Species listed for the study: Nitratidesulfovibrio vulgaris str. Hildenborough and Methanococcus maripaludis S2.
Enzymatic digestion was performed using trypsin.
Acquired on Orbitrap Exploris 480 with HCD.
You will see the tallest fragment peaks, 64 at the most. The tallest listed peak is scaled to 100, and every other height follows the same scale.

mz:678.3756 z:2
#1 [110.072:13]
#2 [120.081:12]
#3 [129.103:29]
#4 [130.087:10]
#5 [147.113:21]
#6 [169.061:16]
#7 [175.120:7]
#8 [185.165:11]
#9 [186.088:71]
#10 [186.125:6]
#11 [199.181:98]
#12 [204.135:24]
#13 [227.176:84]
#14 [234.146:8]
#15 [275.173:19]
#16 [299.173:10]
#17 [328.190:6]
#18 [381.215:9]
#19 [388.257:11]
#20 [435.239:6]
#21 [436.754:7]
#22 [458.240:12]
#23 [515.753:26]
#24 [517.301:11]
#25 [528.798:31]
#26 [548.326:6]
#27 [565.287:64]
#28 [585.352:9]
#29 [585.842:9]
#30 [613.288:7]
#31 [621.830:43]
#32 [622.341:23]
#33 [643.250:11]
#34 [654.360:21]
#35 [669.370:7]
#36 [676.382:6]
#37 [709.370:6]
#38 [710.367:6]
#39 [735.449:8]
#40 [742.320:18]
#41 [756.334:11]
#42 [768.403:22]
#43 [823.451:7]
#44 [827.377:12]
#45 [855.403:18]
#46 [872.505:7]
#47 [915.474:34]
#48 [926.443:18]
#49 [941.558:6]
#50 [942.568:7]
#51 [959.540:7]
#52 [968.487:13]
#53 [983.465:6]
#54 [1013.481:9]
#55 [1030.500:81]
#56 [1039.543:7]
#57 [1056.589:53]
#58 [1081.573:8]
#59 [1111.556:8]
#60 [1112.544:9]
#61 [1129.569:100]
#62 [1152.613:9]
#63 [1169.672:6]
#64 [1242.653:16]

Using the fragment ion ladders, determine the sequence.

Precursor (2+) at m/z 678.3756: neutral mass 1354.737 Da.

Starting from water plus a proton (19.018), the y series reads from the C-terminus:
y1 147.113: +128.095 = K
y2 204.135: +57.022 = G
y3 275.173: +71.038 = A
y4 388.257: +113.084 = L/I
y5 517.301: +129.044 = E
y6 654.360: +137.059 = H
y7 768.403: +114.043 = N
y8 915.474: +147.071 = F
y9 1030.500: +115.026 = D
y10 1129.569: +99.069 = V
y11 1242.653: +113.084 = L/I
What remains between the final y ion and the whole peptide (MH+)? 113.09 = L/I

Stepping through the b ions from the N-terminus, beginning from a proton (1.007):
b2 227.176: +226.169 = a mass that would fit L/I + L/I
b ion 968.487: +741.311 = an unresolved gap
b ion 1081.573: +113.086 = L/I
b ion 1152.613: +71.040 = A
From the final b ion to the full peptide (MH+, water subtracted): 185.12 = a gap that could be G + K

Match = ILVDFNHELAGK, mass (calc.) = 1354.725 Da. The ladders do not distinguish L from I.

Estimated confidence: 99%
Annotated peaks:
- 147.113: y1
- 204.135: y2
- 275.173: y3
- 388.257: y4
- 517.301: y5
- 654.360: y6
- 768.403: y7
- 915.474: y8
- 458.240: y8²⁺
- 1030.500: y9
- 515.753: y9²⁺
- 1129.569: y10
- 565.287: y10²⁺
- 1242.653: y11
- 621.830: y11²⁺
- 227.176: b2
- 968.487: b8
- 1081.573: b9
- 1152.613: b10
- 129.103: y1-H2O
- 130.087: y1-NH3
- 186.125: y2-H2O
- 1013.481: y9-NH3
- 1111.556: y10-H2O
- 1112.544: y10-NH3
- 199.181: a2
- 669.370: precursor-H2O²⁺
- 328.190: int(LVD)
- 110.072: immonium H
- 120.081: immonium F